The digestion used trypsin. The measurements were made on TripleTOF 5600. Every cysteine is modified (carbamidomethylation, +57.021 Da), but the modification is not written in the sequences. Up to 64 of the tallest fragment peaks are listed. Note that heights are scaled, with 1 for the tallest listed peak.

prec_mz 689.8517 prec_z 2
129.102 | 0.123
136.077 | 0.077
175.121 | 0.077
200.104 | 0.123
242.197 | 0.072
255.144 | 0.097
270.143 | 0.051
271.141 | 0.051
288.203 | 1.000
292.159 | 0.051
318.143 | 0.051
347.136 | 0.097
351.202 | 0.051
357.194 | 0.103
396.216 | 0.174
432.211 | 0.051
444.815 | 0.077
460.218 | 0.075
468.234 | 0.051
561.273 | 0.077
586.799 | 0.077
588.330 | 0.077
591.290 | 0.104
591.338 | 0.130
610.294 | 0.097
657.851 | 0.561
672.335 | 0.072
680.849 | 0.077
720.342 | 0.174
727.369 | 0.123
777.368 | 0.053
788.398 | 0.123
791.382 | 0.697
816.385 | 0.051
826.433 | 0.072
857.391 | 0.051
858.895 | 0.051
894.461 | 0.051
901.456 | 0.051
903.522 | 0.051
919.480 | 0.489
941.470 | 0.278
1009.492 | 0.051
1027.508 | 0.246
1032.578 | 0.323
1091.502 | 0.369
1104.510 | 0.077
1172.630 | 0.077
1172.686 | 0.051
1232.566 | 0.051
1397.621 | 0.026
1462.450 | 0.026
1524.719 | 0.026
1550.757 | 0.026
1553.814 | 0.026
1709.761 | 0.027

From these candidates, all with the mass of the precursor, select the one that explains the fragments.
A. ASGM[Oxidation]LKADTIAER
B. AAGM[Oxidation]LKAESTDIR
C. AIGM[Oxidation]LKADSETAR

The answer is AAGM[Oxidation]LKAESTDIR, option B. Totals of matched b and y ions: 1 for A, 11 for B and 2 for C.

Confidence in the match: secure
Peak annotations:
| m/z | ion |
|---|---|
| 175.121 | y1 |
| 288.203 | y2 |
| 720.342 | y6 |
| 791.382 | y7 |
| 919.480 | y8 |
| 1032.578 | y9 |
| 200.104 | b3 |
| 347.136 | b4 |
| 460.218 | b5 |
| 788.398 | b8 |
| 1091.502 | b11 |
| 1172.630 | y11-64 |
| 610.294 | y11-17(2+) |
| 1027.508 | b11-64 |
| 657.851 | parent-64(2+) |
| 680.849 | parent-18(2+) |